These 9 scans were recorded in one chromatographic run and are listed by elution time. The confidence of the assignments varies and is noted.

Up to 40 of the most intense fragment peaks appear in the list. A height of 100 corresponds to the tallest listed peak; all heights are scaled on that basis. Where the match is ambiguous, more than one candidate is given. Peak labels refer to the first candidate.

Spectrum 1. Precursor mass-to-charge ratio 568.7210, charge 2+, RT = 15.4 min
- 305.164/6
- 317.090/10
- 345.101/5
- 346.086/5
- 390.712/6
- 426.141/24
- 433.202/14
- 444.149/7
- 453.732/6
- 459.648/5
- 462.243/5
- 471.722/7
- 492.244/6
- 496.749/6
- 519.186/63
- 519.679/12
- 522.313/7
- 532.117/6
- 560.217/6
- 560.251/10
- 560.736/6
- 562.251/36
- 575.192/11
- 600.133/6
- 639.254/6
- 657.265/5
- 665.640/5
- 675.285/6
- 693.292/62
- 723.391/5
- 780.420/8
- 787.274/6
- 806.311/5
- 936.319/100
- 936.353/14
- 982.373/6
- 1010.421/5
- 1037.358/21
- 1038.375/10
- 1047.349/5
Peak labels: 433.202: y3 | 562.251: y4 | 693.292: y5 | 936.319: y6 | 1037.358: y7 | 519.186: y7^2 | 444.149: b3 | 575.192: b4 | 675.285: y5-H2O | 459.648: y6-H2O^2 | 426.141: b3-H2O | 560.217: prec-NH3^2
Candidates:
1) VTY[Phospho]MEEER, 99%
Modified residues: phosphorylation on Y3
Error: +1.5 ppm
Bond coverage: 5 of 7
Residues the ladder does not order: E6-R8

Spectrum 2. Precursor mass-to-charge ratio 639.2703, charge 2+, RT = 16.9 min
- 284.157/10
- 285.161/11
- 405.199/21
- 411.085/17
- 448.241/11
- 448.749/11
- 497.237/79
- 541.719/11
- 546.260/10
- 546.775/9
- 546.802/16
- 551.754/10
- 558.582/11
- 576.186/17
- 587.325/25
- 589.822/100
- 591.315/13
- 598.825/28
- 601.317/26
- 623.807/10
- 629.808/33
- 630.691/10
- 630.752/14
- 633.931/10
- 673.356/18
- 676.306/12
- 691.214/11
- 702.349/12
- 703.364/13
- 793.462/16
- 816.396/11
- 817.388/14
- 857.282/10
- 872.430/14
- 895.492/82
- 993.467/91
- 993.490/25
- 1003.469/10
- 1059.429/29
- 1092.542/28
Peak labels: 587.325: y5 | 702.349: y6 | 816.396: y7 | 1059.429: y8 | 576.186: b4 | 691.214: b5 | 630.752: prec-NH3^2
Candidates:
1) FAY[Phospho]NDQGQVR, 90%
Modified residues: phosphorylation on Y3
Error: +1.8 ppm
Bond coverage: 4 of 9
Residues the ladder does not order: F1-A2, Q6-R10

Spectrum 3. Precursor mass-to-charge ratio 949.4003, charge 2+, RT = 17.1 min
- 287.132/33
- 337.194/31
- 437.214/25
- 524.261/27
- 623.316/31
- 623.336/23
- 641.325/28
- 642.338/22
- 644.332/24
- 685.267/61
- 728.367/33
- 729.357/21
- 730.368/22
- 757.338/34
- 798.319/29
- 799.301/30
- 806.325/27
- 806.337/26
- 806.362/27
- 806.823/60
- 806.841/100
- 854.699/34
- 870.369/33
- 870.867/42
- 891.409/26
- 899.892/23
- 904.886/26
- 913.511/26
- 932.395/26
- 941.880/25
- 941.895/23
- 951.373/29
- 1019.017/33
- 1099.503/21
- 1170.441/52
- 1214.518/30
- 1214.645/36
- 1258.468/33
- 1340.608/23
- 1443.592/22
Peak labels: 799.301: y7 | 1170.441: y11 | 1443.592: y14 | 806.337: y16^2 | 870.369: y18^2 | 287.132: b4 | 641.325: b8 | 728.367: b9 | 1099.503: b13 | 1214.518: b14 | 757.338: y16-H3PO4^2 | 437.214: b6-H2O | 623.316: b8-H2O | 870.867: y18^2 13C
Candidates:
1) SAGAPASVSGQDADGSTS[Phospho]PR, 55%
2) SAGAPASVSGQDADGS[Phospho]TSPR, 25%
3) SAGAPASVSGQDADGST[Phospho]SPR, 5%
Positional isomers that this scan does not fully resolve.

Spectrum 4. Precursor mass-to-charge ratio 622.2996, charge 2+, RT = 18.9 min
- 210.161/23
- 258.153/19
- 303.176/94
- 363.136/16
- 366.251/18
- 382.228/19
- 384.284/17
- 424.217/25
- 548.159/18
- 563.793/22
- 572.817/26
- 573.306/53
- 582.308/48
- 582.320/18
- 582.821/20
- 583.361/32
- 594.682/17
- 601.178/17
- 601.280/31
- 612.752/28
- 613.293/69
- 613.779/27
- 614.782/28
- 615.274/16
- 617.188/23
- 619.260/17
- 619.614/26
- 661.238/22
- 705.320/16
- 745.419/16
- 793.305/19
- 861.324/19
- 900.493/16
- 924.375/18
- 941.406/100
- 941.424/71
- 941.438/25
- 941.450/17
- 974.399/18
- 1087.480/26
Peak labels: 303.176: y2 | 661.238: y4 | 861.324: y6 | 974.399: y7 | 1087.480: y8 | 583.361: b5 | 941.406: b7 | 366.251: b3-NH3 | 924.375: b7-NH3 | 573.306: prec-H3PO4^2 | 613.293: prec-H2O^2 | 613.779: prec-NH3^2
Candidates:
1) RLIAEY[Phospho]DQR, 99%
Modified residues: phosphorylation on Y6
Error: +7.1 ppm
Bond coverage: 5 of 8
Residues the ladder does not order: A4-E5, Y6-D7, Q8-R9

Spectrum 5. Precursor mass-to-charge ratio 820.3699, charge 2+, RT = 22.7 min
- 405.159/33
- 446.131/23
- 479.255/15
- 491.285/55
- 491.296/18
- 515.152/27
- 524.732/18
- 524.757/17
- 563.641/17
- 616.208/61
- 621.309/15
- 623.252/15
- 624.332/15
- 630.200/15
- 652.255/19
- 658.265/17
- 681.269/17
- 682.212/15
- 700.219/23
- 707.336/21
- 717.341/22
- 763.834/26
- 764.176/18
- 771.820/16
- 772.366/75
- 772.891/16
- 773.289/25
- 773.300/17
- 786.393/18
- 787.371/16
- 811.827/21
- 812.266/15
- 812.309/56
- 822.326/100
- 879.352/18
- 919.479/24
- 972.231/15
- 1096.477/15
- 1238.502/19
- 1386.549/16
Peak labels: 491.285: y5 | 919.479: y9 | 446.131: b3 | 515.152: b4-H2O | 616.208: b5-H2O
Candidates:
1) TY[Phospho]TSTSNNSISGSLK, 45%
2) anything else, 55%

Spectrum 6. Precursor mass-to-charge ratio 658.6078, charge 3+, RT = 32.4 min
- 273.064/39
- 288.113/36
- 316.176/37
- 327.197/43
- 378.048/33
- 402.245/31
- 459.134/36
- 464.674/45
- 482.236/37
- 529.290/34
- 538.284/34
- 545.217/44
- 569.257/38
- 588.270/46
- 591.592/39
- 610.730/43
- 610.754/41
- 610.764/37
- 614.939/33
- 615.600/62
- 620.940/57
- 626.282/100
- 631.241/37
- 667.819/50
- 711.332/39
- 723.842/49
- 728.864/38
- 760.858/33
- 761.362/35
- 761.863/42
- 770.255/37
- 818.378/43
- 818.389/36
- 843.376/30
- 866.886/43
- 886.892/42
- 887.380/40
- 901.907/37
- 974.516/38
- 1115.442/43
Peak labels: 402.245: y3 | 667.819: y11^2 | 760.858: y13^2 | 818.378: y14^2 | 723.842: y12-NH3^2 | 761.362: y13^2 13C | 761.863: y13^2 13C2
Candidates:
1) NGS[Phospho]DGEEMTFSSLHQVR, 85%
2) anything else, 15%
Modified residues: phosphorylation on S3
Error: +1.5 ppm
Bond coverage: 4 of 16
Residues the ladder does not order: N1-S3, G5-E6, E7-H14, Q15-R17

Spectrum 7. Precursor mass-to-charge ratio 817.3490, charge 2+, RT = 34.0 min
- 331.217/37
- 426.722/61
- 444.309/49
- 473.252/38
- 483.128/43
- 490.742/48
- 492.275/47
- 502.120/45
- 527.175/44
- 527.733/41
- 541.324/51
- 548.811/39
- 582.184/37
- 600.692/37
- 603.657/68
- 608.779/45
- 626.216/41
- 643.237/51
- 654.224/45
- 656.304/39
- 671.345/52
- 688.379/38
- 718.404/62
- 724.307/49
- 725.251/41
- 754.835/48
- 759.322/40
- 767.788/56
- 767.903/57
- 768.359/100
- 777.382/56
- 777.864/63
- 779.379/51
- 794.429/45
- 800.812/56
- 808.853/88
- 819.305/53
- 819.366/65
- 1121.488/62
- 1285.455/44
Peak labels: 331.217: y2 | 444.309: y3 | 688.379: y5 | 490.742: y7^2 | 654.224: b5 | 541.324: y4-H2O | 671.345: y5-NH3 | 768.359: prec-H3PO4^2 | 808.853: prec-NH3^2
Candidates:
1) [Gln->pyro-Glu]-QGIY[Phospho]EEYEDIRR, 85%
2) [Gln->pyro-Glu]-QGIYEEY[Phospho]EDIRR, 5%
Positional isomers that this scan does not fully resolve.
Modified residues: cyclisation to pyroglutamate on the N-terminus and phosphorylation on Y4
Error: +0.8 ppm
Bond coverage: 4 of 11
Residues the ladder does not order: Q1-E5, E6-Y7, E8-D9

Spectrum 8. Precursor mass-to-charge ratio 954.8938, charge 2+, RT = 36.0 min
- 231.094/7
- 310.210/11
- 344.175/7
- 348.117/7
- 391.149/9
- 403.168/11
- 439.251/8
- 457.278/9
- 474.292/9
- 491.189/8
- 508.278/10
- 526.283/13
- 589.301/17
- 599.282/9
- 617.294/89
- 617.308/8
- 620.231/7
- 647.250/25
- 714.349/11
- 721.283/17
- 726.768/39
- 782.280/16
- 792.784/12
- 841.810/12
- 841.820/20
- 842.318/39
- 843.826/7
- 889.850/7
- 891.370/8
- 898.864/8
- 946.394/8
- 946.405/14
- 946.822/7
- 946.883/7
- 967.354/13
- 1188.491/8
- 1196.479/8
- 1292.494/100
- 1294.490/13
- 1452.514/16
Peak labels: 491.189: y3 | 620.231: y4 | 721.283: y5 | 967.354: y7 | 1292.494: y10 | 1452.514: y11 | 726.768: y11^2 | 841.810: y13^2 | 617.294: b5 | 714.349: b6 | 782.280: y12-H2O^2 | 889.850: y14-NH3^2 | 310.210: b3-H2O | 439.251: b4-H2O | 599.282: b5-H2O | 589.301: a5 | 946.394: prec-NH3^2
Candidates:
1) LLTEC[Carbamidomethyl]PPMMDTEY[Phospho]TK, 99%
Modified residues: carbamidomethylation on C5 and phosphorylation on Y13
Error: -1.4 ppm
Bond coverage: 8 of 14
Residues the ladder does not order: T3-E4, P7-M8, M9-D10, Y13-K15

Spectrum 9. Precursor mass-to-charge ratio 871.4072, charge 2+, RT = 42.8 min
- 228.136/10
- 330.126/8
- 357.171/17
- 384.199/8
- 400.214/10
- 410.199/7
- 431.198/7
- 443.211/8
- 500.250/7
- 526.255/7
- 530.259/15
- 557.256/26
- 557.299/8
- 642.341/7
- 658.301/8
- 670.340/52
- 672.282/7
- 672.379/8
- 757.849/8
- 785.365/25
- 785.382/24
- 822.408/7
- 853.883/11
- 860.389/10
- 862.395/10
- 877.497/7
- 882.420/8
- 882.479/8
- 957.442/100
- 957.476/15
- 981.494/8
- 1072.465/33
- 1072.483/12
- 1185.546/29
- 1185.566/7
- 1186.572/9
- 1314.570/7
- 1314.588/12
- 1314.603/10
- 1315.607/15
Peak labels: 860.389: y6 | 957.442: y7 | 1072.465: y8 | 1185.546: y9 | 1314.603: y10 | 757.849: y12^2 | 228.136: b3 | 357.171: b4 | 557.256: b6 | 670.340: b7 | 785.365: b8 | 882.420: b9 | 981.494: b10 | 410.199: b5-H2O | 642.341: a7 | 822.408: prec-H3PO4^2 | 862.395: prec-H2O^2 | 443.211: internal EAEL | 1315.607: y10 13C
Candidates:
1) GAVEAELDPVEY[Phospho]TLR, 99%
Modified residues: phosphorylation on Y12
Error: +1.5 ppm
Bond coverage: 8 of 14
Residues the ladder does not order: G1-V3, E11-R15

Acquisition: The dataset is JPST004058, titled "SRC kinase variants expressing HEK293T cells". Sample organism: Homo sapiens. The digest was prepared with trypsin.